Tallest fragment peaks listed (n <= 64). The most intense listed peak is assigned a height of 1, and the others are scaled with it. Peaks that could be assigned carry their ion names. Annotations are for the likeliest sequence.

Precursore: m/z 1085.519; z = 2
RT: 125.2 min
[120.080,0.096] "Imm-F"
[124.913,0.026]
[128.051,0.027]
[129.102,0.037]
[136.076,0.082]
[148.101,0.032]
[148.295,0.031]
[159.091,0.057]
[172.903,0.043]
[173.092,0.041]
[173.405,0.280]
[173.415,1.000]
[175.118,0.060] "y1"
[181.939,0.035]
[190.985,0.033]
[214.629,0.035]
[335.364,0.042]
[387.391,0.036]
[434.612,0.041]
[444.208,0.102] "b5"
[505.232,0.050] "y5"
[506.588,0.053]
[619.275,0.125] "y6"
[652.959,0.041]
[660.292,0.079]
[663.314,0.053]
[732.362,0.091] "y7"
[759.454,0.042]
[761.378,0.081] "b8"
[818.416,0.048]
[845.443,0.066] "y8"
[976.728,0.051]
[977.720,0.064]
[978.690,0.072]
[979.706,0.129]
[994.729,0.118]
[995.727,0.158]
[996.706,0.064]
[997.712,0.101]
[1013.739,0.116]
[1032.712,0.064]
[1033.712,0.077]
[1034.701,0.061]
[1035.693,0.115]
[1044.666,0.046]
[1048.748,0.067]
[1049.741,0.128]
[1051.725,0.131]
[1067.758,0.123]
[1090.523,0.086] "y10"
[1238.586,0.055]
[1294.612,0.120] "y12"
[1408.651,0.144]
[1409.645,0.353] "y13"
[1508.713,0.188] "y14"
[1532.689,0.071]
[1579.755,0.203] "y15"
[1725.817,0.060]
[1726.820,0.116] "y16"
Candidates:
1) GDSALFAVN(+0.98)GFNMLINGGSER: 0.98
Elemental formula: C93H144N26O32S; Theoretical neutral mass: 2169.0161 Da; Backbone bonds with an ion: 11 of 20; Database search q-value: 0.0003; Protein match: Microtubule-associated protein 1B (MAP1B, P46821); Residues: 270-290; Protein's organism: Homo sapiens; Precursor neutral mass: 2169.023 Da; Residues the ladder does not order: G1-L5, G10-F11, N12-M13, G17-E20

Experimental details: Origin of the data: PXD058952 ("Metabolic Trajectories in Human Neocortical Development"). The specimen is from Homo sapiens. The protein sample was treated with trypsin for digestion. Precursors were fragmented using HCD; instrument: Orbitrap Fusion.